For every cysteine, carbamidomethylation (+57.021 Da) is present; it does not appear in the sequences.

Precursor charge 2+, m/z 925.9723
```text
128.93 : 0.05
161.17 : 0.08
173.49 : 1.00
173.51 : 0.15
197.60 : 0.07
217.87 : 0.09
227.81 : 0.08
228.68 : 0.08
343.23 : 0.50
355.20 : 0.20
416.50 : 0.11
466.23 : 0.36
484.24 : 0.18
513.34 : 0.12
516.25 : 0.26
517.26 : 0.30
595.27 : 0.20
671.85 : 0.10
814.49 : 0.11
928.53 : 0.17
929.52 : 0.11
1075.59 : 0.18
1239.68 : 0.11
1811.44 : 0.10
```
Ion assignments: y3 +PVK 343.23, y5 +GL 513.34, y8 +GLM 814.49, y9 +N 928.53, y10 +F 1075.59, b5 484.24, b5-H2O 466.23, b6-H2O 595.27
Peptide: [-17.0265]-QGTLTEYFNGLMGLPVK (90%)
Mods: cyclisation to pyroglutamate on the N-terminus; Molecular formula: C85H131N19O25S; Calculated monoisotopic mass: 1849.9284 Da; Intensity explained: 39%; Bond coverage: 6 of 16

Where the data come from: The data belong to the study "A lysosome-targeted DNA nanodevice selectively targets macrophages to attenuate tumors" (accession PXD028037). Species: Mus musculus. Protease: trypsin. Peptides were fragmented with HCD and the spectra were recorded on Orbitrap Fusion Lumos.